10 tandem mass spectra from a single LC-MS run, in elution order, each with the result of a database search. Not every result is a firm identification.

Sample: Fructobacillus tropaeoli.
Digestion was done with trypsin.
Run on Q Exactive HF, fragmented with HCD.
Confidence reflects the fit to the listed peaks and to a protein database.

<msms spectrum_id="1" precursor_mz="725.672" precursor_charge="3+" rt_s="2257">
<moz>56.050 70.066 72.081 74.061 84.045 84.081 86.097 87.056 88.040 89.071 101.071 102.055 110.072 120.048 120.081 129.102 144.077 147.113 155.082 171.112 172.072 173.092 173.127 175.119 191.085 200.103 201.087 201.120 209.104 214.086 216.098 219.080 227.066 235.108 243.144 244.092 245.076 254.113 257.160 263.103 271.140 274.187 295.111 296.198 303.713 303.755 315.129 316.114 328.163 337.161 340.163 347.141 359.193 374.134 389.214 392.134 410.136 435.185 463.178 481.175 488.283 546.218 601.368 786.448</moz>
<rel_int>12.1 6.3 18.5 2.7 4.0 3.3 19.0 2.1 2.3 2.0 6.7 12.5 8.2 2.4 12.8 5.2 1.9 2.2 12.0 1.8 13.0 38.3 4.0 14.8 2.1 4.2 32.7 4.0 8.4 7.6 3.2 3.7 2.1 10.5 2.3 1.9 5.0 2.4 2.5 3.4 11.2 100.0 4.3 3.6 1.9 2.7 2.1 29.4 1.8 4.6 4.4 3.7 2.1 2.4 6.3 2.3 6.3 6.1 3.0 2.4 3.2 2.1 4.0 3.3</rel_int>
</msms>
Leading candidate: AEDFM[Oxidation]AQQAENHGQLVDVR at M+1, confident
Chemical formula: C90H140N28O33S
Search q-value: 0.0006
Protein: Rhodanese-related sulfurtransferase (FTRO_0013790, A0A3F3H1D4)
Order not fixed by the main ion series: A1-E2, M5-H12, G13-Q14
Fragment assignments:
72.081 → V immonium
84.045 → E-H2O immonium
86.097 → L/I immonium
87.056 → N immonium
88.040 → D immonium
101.071 → Q immonium
102.055 → E immonium
110.072 → H immonium
120.081 → F immonium
173.092 → a2
175.119 → y1
191.085 → internal-M[Oxidation]A-CO
200.103 → internal-AQ
201.087 → b2
216.098 → internal-EN-CO
219.080 → internal-M[Oxidation]A
227.066 → internal-ED-H2O
235.108 → internal-DF-CO
244.092 → internal-EN
245.076 → internal-ED
257.160 → y2-NH3
263.103 → internal-DF
274.187 → y2
295.111 → internal-FM[Oxidation]
315.129 → internal-AEN
316.114 → b3
328.163 → internal-AQQ
347.141 → internal-M[Oxidation]AQ
389.214 → y3
410.136 → internal-DFM[Oxidation]
435.185 → a4
463.178 → b4
481.175 → internal-DFM[Oxidation]A
488.283 → y4
546.218 → b5-CH4SO
601.368 → y5
786.448 → y7

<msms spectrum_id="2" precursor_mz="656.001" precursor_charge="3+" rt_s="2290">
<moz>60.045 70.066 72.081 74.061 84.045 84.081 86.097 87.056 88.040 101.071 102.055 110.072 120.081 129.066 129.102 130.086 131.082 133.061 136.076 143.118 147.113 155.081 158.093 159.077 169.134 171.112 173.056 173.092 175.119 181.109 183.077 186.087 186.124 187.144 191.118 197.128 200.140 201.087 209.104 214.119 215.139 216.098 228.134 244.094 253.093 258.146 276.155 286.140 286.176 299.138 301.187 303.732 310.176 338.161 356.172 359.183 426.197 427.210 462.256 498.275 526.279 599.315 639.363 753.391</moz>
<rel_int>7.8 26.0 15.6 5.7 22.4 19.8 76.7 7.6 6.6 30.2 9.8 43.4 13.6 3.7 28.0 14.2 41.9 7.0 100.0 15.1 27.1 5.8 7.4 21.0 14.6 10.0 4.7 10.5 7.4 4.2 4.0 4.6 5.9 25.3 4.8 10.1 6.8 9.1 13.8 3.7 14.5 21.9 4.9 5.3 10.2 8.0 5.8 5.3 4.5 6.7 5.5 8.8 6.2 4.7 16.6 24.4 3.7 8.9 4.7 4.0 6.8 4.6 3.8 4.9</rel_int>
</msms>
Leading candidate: FAHAVLDQQLQDHSVEK at M+1, probable
Chemical formula: C86H133N25O28
Order not fixed by the main ion series: F1-H3, D7-D12, S14-V15
Fragment assignments:
60.045 → S immonium
72.081 → V immonium
74.061 → y1++
84.045 → E-H2O immonium
84.081 → K-NH3 immonium
86.097 → L/I immonium
88.040 → D immonium
101.071 → Q immonium
102.055 → E immonium
110.072 → H immonium
120.081 → F immonium
129.102 → y1-H2O
130.086 → y1-NH3
147.113 → y1
191.118 → a2
258.146 → y2-H2O
276.155 → y2
338.161 → b3-H2O
356.172 → b3
427.210 → b4
462.256 → y4
526.279 → b5
599.315 → y5
639.363 → b6

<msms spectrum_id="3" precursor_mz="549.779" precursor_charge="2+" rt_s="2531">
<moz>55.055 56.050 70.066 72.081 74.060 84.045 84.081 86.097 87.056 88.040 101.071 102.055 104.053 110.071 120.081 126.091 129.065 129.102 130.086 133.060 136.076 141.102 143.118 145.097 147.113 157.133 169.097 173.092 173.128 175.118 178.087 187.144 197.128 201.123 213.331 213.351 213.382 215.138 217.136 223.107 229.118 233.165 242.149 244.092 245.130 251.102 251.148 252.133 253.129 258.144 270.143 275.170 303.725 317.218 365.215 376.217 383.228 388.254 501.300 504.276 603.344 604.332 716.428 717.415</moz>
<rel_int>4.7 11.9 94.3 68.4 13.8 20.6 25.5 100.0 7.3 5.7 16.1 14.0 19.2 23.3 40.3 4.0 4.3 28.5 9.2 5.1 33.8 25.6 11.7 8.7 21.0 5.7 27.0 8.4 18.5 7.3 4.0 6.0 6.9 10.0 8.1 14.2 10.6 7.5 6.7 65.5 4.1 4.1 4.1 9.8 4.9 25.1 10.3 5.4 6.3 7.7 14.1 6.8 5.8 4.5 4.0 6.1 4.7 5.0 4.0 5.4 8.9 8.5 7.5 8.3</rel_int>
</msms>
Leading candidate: SYMLSEIQK, probable
Chemical formula: C48H79N11O16S
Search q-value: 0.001
Protein: DNA-directed RNA polymerase subunit beta' (rpoC, A0A3F3H2A3)
Order not fixed by the main ion series: S1-Y2, S5-E6
Fragment assignments:
84.045 → E-H2O immonium
84.081 → K-NH3 immonium
86.097 → L/I immonium
101.071 → Q immonium
102.055 → E immonium
104.053 → M immonium
129.102 → y1-H2O
130.086 → y1-NH3
136.076 → Y immonium
147.113 → y1
223.107 → a2
251.102 → b2
258.144 → y2-NH3
275.170 → y2
388.254 → y3
604.332 → y5
717.415 → y6

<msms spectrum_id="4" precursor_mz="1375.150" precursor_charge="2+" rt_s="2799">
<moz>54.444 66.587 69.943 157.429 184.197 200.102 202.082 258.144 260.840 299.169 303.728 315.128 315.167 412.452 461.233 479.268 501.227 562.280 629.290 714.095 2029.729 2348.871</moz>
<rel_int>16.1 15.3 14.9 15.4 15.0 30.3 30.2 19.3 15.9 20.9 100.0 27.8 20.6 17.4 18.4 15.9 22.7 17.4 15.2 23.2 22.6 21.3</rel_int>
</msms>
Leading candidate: SNLDAQVAQANNDINNNNYLTDAQK at M+1, probable
Chemical formula: C112H178N36O45
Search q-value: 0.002
Protein: Extracellular matrix binding protein (FTRO_0010700, A0A3F3H027)
Order not fixed by the main ion series: S1-N2, D4-A5, V7-L20, D22-K25
Fragment assignments:
202.082 → b2
258.144 → y2-NH3
299.169 → internal-AQV
315.128 → internal-DAQ
315.167 → b3
461.233 → y4
501.227 → b5
562.280 → y5
629.290 → b6

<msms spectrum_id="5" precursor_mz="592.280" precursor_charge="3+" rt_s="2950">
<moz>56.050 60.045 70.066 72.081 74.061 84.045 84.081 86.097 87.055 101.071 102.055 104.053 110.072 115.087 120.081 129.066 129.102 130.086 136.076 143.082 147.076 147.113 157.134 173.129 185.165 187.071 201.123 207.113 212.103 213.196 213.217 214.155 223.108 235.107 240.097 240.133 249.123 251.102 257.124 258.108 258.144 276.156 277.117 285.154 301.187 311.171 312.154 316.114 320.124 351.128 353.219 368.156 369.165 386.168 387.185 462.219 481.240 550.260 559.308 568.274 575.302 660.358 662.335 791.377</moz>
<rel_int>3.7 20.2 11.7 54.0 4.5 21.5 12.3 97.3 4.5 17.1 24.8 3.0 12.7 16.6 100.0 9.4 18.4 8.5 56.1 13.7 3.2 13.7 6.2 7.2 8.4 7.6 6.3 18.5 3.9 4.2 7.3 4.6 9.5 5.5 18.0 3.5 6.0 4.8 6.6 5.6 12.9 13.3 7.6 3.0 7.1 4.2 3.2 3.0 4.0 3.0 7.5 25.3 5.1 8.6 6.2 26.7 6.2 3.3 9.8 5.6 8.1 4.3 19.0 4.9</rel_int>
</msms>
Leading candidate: EQQISYSFESLGEEK at M+1, confident
Chemical formula: C77H116N18O30
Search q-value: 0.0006
Protein: D-alanine--D-alanine ligase (ddl, A0ABM9MTG1)
Order not fixed by the main ion series: E1-Q2, I4-F8, G12-E13
Fragment assignments:
60.045 → S immonium
74.061 → y1++
84.045 → E-H2O immonium
84.081 → K-NH3 immonium
86.097 → L/I immonium
101.071 → Q immonium
102.055 → a1
120.081 → F immonium
129.102 → y1-H2O
130.086 → y1-NH3
136.076 → Y immonium
147.113 → y1
173.129 → internal-IS-CO
187.071 → internal-GE
201.123 → internal-IS
207.113 → internal-SF-CO
223.108 → internal-SY-CO
235.107 → internal-SF
240.097 → b2-H2O
249.123 → internal-FE-CO
251.102 → internal-SY
257.124 → internal-QQ
258.108 → b2
258.144 → y2-H2O
276.156 → y2
277.117 → internal-FE
316.114 → internal-GEE
368.156 → b3-H2O
386.168 → b3
387.185 → y3-H2O
462.219 → y4
481.240 → b4-H2O
568.274 → b5-H2O
575.302 → y5
662.335 → y6
791.377 → y7

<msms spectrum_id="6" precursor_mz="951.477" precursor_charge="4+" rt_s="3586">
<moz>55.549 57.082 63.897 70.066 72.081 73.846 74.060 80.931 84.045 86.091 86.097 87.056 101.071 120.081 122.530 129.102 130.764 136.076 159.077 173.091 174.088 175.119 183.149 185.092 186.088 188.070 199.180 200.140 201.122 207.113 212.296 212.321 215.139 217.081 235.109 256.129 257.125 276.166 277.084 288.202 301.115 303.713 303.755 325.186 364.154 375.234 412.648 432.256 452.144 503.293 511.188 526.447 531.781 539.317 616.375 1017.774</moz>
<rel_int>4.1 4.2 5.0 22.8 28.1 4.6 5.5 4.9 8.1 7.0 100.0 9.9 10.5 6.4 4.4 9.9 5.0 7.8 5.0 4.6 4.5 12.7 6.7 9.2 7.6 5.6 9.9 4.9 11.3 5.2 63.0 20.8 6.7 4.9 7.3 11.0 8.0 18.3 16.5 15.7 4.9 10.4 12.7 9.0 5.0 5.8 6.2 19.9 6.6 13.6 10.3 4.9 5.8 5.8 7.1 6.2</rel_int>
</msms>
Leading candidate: LPNLTDTQAGQANDSITNAVNSGTTNINAATDLAGVTR at M+3, possible
Fragment assignments:
70.066 → P immonium
72.081 → V immonium
74.060 → T immonium
84.045 → Q-NH3 immonium
86.097 → L/I immonium
87.056 → N immonium
101.071 → Q immonium
175.119 → y1
183.149 → a2
257.125 → internal-QAG
276.166 → y2
301.115 → internal-AND
325.186 → b3
375.234 → y3
432.256 → y4
503.293 → y5
539.317 → b5
616.375 → y6

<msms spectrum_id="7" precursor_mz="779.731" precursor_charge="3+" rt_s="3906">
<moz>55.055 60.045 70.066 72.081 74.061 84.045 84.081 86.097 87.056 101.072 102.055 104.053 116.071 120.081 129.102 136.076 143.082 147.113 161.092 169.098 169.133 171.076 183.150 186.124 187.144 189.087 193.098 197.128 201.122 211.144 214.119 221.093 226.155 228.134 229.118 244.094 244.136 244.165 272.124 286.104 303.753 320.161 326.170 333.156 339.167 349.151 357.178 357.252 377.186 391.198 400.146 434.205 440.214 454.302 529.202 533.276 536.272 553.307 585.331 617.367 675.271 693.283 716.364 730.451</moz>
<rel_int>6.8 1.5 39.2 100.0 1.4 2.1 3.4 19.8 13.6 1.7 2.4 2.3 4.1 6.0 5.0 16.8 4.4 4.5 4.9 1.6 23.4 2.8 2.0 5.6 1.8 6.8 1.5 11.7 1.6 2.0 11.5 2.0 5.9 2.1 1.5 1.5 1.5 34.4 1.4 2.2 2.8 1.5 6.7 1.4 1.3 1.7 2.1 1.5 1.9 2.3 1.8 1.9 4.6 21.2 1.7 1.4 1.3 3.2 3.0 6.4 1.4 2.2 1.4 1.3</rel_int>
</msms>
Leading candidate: STDGGFAGYVNVPVENLYPLPK, probable
Chemical formula: C108H161N25O33
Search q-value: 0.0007
Protein: Threonine dehydrogenase or Mannitol dehydrogenase (Mdh) (R53137_KAKDMLNK_00044, A0ABM9MLB9)
Order not fixed by the main ion series: S1-T2, D3-G8, Y9-V12, P13-N16
Fragment assignments:
60.045 → a1
70.066 → P immonium
72.081 → V immonium
74.061 → y1++
84.045 → E-H2O immonium
84.081 → K-NH3 immonium
86.097 → L/I immonium
87.056 → N immonium
102.055 → E immonium
120.081 → F immonium
129.102 → y1-H2O
136.076 → Y immonium
147.113 → y1
161.092 → a2
169.133 → internal-VP-CO
171.076 → b2-H2O
183.150 → internal-PL-CO
186.124 → internal-VN-CO
189.087 → b2
193.098 → internal-GY-CO
197.128 → internal-VP
201.122 → internal-VE-CO
211.144 → internal-PL
214.119 → internal-VN
221.093 → internal-GY
226.155 → y2-H2O
228.134 → internal-NL
229.118 → internal-VE
244.094 → internal-EN
244.165 → y2
286.104 → b3-H2O
320.161 → internal-GYV
326.170 → internal-PVE
333.156 → internal-GGFA
339.167 → internal-ENL-H2O
357.178 → internal-ENL
357.252 → y3
391.198 → internal-NLY
400.146 → b5-H2O
434.205 → internal-GYVN
440.214 → internal-PVEN
454.302 → y4
585.331 → y10++
617.367 → y5
675.271 → b8-H2O
693.283 → b8
716.364 → internal-PVENLY
730.451 → y6

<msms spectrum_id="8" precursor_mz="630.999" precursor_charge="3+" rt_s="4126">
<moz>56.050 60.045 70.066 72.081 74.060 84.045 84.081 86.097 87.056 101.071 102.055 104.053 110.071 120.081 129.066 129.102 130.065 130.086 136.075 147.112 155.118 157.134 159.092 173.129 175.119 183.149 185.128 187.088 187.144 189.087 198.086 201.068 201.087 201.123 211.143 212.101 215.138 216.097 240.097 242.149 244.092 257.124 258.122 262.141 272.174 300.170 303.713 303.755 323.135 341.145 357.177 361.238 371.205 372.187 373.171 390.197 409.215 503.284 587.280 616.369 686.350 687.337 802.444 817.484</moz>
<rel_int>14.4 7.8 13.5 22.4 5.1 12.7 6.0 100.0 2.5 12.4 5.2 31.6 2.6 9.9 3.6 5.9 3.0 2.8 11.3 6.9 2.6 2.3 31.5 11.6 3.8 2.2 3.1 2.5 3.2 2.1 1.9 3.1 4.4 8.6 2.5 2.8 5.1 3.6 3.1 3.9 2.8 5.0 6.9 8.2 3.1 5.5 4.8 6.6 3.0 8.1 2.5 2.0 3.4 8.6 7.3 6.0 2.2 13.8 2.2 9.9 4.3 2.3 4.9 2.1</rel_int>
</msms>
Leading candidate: QQTLSQMSLAWLLQDK at M+1, confident
Chemical formula: C83H136N22O26S
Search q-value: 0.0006
Order not fixed by the main ion series: T3-Q6, M7-A10
Fragment assignments:
60.045 → S immonium
74.060 → y1++
84.045 → Q-NH3 immonium
84.081 → K-NH3 immonium
86.097 → L/I immonium
101.071 → a1
104.053 → M immonium
129.102 → y1-H2O
130.086 → y1-NH3
147.112 → y1
157.134 → internal-LA-CO
159.092 → W immonium
173.129 → internal-LS-CO
185.128 → internal-LA
187.088 → y3-NH3++
187.144 → internal-TL-CO
201.123 → internal-LS
215.138 → internal-TL
216.097 → internal-SQ
240.097 → b2-NH3
242.149 → internal-LQ
244.092 → internal-QD
257.124 → b2
258.122 → internal-AW
262.141 → y2
300.170 → y5-NH3++
341.145 → b3-NH3
357.177 → internal-LQD
372.187 → y3-H2O
373.171 → y3-NH3
390.197 → y3
503.284 → y4
616.369 → y5
686.350 → b6
802.444 → y6

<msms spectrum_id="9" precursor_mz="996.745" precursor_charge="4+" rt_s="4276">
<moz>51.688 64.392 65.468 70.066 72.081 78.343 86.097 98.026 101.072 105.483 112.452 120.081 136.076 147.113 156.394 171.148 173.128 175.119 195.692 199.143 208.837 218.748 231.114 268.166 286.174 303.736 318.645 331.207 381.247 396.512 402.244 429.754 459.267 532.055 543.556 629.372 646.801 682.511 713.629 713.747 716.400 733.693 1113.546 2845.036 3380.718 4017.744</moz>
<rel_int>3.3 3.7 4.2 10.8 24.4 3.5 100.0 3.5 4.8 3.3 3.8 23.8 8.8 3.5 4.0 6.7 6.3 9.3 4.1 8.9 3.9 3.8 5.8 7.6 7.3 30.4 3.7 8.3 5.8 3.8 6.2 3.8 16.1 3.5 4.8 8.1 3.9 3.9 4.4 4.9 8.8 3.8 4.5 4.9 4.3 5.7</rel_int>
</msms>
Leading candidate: VVSIGDYNQEFDGGTHAQSTAELGLFTIVSESGIGAGVR at M+2, possible
Fragment assignments:
72.081 → V immonium
86.097 → L/I immonium
101.072 → Q immonium
120.081 → F immonium
136.076 → Y immonium
171.148 → a2
175.119 → y1
199.143 → b2
268.166 → b3-H2O
286.174 → b3
331.207 → y3
381.247 → b4-H2O
402.244 → y4
459.267 → y5
629.372 → y7
716.400 → y8

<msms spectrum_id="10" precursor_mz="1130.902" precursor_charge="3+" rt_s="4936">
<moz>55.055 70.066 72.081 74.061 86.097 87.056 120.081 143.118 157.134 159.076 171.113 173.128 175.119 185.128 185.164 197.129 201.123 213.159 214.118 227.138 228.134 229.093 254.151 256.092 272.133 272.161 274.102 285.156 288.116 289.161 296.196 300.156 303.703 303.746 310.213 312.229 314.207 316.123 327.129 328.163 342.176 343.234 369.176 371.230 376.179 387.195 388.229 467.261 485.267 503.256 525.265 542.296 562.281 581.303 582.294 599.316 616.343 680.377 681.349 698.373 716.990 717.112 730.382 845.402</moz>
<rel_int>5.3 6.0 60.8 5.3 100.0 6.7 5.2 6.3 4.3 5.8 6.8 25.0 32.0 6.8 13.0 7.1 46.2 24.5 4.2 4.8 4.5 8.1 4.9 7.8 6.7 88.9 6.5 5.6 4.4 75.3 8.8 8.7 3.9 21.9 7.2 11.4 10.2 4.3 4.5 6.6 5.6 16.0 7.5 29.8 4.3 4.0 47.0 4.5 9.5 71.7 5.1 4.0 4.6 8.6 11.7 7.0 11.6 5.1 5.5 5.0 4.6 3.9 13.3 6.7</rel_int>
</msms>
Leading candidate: SLAVNGGVAEFSNNLLTVIADSAETADNIDVNR at M+1, probable
Chemical formula: C143H233N41O54
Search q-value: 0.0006
Protein: ATP synthase epsilon chain (atpC, A0A3F3H4Q2)
Order not fixed by the main ion series: S1-L2, A9-A26
Fragment assignments:
72.081 → V immonium
74.061 → T immonium
86.097 → L/I immonium
87.056 → N immonium
120.081 → F immonium
143.118 → internal-AV-CO
157.134 → internal-LA-CO
159.076 → internal-SA
171.113 → internal-AV
173.128 → a2
175.119 → y1
185.128 → internal-LA
185.164 → internal-VI-CO
201.123 → b2
213.159 → internal-VI
214.118 → internal-VN
228.134 → internal-NL
229.093 → internal-NN
254.151 → b3-H2O
256.092 → internal-ADS-H2O
272.133 → y2-NH3
272.161 → b3
274.102 → internal-ADS
285.156 → internal-AVN
288.116 → internal-SAE
289.161 → y2
296.196 → internal-LTV-H2O
300.156 → y5-NH3++
314.207 → internal-LTV
316.123 → internal-SNN
328.163 → internal-VNGG
342.176 → internal-NNL
343.234 → a4
371.230 → b4
388.229 → y3
467.261 → b5-H2O
485.267 → b5
503.256 → y4
525.265 → b6-NH3
542.296 → b6
581.303 → b7-H2O
582.294 → b7-NH3
599.316 → b7
616.343 → y5
680.377 → b8-H2O
681.349 → b8-NH3
698.373 → b8
730.382 → y6
845.402 → y7